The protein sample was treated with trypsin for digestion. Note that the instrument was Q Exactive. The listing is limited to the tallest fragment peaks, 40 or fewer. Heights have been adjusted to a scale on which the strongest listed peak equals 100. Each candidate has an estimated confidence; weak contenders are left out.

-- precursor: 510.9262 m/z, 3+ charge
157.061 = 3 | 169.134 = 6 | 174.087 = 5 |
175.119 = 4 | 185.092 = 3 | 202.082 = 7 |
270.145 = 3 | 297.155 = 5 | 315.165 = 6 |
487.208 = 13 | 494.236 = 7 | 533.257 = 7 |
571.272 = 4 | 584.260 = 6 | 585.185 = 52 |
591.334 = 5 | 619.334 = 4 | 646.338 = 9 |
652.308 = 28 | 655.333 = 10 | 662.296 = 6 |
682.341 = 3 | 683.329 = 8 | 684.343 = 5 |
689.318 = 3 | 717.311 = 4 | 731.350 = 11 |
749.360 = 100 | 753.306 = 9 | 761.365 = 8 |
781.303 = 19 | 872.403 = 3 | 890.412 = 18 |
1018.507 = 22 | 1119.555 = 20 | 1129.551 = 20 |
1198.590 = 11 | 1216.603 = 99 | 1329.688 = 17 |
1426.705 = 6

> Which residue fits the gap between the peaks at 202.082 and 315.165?
Peak-to-peak difference 113.083; matches leucine or isoleucine (L/I), residue mass 113.084.

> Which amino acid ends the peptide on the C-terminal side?
Residue: lysine (K).

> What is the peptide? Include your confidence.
{"NSLPTKEDIEQEK": 0.99}

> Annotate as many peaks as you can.
mz,ion
174.087,a2
202.082,b2
297.155,b3-H2O
315.165,b3
533.257,y4
571.272,int. PTKED
646.338,y5
761.365,y6
872.403,y7-H2O
890.412,y7
1018.507,y8
1119.555,y9
1198.590,y10-H2O
1216.603,y10
1329.688,y11

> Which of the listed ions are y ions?
y4, y5, y6, y7, y8, y9, y10 and y11.

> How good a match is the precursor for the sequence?
Theory gives m/z 510.9264; the error is then -0.4 ppm.

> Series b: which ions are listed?
b2 and b3.

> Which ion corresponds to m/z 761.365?
The peak at m/z 761.365 is y6: the last 6 residues (DIEQEK), charge 1+.